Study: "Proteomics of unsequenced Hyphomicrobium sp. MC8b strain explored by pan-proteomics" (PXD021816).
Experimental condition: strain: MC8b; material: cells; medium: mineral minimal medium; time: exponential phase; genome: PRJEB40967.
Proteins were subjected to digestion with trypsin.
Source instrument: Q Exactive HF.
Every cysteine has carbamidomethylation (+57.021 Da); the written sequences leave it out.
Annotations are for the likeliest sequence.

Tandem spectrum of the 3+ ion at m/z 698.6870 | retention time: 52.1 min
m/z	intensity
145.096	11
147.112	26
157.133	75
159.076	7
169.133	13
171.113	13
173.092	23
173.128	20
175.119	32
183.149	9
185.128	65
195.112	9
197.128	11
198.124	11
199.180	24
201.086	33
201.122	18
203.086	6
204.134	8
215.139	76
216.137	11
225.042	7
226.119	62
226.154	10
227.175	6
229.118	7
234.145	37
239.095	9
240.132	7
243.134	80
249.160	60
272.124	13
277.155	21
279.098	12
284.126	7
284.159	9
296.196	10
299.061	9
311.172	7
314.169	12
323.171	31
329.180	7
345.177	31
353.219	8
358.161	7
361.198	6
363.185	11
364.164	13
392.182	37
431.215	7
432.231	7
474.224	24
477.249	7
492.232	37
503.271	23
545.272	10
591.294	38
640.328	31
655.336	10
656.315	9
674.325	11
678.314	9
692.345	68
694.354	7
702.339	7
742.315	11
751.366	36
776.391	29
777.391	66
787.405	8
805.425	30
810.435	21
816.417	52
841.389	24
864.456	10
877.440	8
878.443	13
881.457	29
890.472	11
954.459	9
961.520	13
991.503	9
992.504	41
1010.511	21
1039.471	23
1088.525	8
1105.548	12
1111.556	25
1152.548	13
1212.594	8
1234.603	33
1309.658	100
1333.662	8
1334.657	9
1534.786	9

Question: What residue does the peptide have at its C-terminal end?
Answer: R, arginine.

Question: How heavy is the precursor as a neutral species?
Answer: The value is 2093.039 Da, the product of (m/z − 1.00728) and 3.

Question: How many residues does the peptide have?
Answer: Peptide length = 19 residues.

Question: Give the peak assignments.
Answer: y_12+ (1309.66) | a_2+ (249.16) | y_15++ (816.42) | y_9-H2O+ (992.50) | b_3+ (392.18) | y_1+ (175.12) | int. PPQ (323.17) | y_5+ (640.33) | y_8+ (881.46) | y_10+ (1111.56) | y_4+ (503.27) | b_2+ (277.16) | y_9+ (1010.51) | y_7+ (810.44) | y_12++ (655.34) | y_8-NH3+ (864.46) | y_14+ (1534.79) | y_11+ (1212.59) | y_3+ (432.23) | y_2+ (361.20)

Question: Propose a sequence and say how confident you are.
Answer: LYDAPPQPTTEAGIHAAWR (high, 99%)

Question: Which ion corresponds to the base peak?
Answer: The signal at m/z 1309.658 corresponds to y_12+, namely the last 12 residues (PTTEAGIHAAWR), charge 1+.

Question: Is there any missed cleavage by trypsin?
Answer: None.

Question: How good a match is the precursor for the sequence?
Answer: The error is +2.9 ppm relative to the theoretical m/z of 698.6850.

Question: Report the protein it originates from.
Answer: Cytochrome c-type biogenesis protein CcmF (HYPDE_32003, N0BD71, Hyphomicrobium denitrificans), residues 575 to 593.